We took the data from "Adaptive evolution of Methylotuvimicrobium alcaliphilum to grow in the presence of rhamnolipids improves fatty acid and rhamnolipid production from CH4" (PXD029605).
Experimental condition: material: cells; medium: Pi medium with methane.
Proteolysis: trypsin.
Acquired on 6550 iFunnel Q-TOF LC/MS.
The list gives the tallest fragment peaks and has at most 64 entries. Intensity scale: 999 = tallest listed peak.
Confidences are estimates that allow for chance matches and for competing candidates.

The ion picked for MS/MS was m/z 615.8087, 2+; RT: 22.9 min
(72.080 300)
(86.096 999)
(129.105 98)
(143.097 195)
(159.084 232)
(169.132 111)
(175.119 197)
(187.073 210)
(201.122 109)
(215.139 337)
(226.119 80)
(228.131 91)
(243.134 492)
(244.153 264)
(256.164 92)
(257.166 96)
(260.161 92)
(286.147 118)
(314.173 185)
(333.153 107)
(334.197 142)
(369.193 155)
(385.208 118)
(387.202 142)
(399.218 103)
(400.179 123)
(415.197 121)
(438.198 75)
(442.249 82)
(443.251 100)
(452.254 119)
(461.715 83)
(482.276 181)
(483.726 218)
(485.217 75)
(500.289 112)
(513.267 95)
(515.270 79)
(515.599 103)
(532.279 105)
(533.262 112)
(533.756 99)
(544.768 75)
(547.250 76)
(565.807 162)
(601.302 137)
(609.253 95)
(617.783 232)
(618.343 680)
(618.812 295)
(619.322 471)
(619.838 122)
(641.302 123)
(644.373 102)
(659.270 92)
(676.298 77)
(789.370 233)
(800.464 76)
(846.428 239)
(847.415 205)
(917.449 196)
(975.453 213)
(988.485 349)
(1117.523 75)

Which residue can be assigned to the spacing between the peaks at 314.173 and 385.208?
The residue mass of alanine (A) is 71.037, which matches the gap of 71.035.

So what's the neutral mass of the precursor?
1229.603 Da, the result of (m/z minus 1.00728) times 2.

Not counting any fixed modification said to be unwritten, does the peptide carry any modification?
No, nothing to report.

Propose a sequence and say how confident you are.
1. IEAAGAWELDR [0.99]

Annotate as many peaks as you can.
86.096 Imm-L/I; 175.119 y1; 215.139 a2; 243.134 b2; 314.173 b3; 385.208 b4; 415.197 y7-NH3(2+); 513.267 b6; 532.279 y4; 917.449 y8; 988.485 y9; 1117.523 y10

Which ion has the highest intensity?
m/z 86.096 corresponds to Imm-L/I, i.e. the immonium ion of leucine or isoleucine.

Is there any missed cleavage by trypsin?
Zero.

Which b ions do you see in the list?
b2, b3, b4 and b6.

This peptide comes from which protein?
Energy-dependent translational throttle protein EttA (ettA, G4T2Q2), residues 168 to 178.